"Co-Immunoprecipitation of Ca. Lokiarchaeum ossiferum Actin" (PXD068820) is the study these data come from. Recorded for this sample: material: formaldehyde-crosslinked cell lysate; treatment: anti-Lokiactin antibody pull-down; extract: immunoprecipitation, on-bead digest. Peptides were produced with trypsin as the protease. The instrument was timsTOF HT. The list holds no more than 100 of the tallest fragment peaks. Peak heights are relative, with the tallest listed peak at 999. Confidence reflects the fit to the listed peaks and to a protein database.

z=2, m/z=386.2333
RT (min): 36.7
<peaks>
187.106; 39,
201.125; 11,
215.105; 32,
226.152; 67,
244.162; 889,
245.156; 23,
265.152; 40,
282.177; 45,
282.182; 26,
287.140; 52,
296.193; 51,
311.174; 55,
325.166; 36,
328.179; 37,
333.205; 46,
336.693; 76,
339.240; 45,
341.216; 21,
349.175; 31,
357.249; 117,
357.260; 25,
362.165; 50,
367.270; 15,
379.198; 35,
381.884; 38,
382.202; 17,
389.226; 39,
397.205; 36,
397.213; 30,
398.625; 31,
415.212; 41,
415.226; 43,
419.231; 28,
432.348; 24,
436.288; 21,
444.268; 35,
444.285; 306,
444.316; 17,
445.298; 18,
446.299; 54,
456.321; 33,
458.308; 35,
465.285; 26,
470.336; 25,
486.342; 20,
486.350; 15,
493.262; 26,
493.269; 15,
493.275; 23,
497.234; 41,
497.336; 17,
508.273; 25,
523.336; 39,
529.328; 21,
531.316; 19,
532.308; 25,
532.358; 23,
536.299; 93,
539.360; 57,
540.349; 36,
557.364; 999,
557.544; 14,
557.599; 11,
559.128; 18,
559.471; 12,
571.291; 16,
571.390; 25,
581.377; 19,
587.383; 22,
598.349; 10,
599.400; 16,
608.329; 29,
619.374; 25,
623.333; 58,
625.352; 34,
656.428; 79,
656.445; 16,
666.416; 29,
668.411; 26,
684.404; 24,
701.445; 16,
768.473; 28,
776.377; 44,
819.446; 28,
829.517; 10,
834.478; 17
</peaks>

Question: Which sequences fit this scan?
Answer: DVLSIPK [secure]

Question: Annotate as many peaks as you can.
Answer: a2 at 187.106; internal-LS at 201.125; b2 at 215.105; y2 at 244.162; y3-H2O at 339.240; y3 at 357.249; b4-H2O at 397.205; b4 at 415.226; y4 at 444.285; y5-H2O at 539.360; y5-NH3 at 540.349; y5 at 557.364; b6 at 625.352; y6 at 656.428

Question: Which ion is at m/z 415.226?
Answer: m/z 415.226 is due to b4, that is, the first 4 residues (DVLS), charge 1+.